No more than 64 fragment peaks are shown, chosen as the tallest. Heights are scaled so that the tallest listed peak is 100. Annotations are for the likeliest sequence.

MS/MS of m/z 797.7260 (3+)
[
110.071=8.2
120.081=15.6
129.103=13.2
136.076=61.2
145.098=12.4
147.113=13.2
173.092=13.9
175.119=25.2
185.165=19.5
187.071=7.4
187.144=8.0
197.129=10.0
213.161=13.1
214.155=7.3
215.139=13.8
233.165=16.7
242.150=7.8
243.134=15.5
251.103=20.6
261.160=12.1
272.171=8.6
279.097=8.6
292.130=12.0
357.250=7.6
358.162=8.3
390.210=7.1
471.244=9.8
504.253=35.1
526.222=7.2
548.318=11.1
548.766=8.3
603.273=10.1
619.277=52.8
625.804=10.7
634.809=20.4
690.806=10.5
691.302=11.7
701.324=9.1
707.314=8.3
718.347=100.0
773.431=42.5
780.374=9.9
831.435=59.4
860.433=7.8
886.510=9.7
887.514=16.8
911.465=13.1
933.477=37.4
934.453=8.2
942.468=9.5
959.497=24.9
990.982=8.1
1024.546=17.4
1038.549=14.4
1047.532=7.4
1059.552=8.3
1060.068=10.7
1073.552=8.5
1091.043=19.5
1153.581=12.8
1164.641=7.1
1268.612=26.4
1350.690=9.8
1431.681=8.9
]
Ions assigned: 718.347 [y6] | 136.076 [immonium Y] | 831.435 [y7] | 619.277 [y5] | 504.253 [y4] | 1268.612 [b12] | 175.119 [y1] | 959.497 [y8] | 251.103 [internal DY-CO] | 634.809 [b12^2] | 185.165 [internal IV-CO] | 1024.546 [b10] | 243.134 [internal LE] | 173.092 [b2] | 215.139 [internal TL] | 911.465 [b9] | 213.161 [internal IV] | 1153.581 [b11] | 145.098 [a2] | 292.130 [internal YQ] | 625.804 [b12-H2O^2] | 197.129 [internal TL-H2O] | 780.374 [b14^2] | 471.244 [y8-H2O^2] | 942.468 [y8-NH3] | 701.324 [y6-NH3] | 1431.681 [b13] | 279.097 [internal DY] | 358.162 [internal LED] | 110.071 [immonium H] | 187.144 [internal TL-CO] | 242.150 [internal QI] | 214.155 [internal QI-CO] | 390.210 [y3]
Ranked matches:
1. TATQTGHTLLEDYQIVDNSQR as its M+1 isotope (confidence 90%)
Molecular formula: C100H160N30O38
Calculated monoisotopic mass: 2389.1510 Da
Intensity explained: 65%
Bonds covered: 12 of 20
Protein: Spartin (SPART, Q8N0X7)
Location: 616-636
Protein's organism: Homo sapiens

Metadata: Material from Homo sapiens was analysed. Digestion of the proteins employed trypsin. Fragmentation by HCD.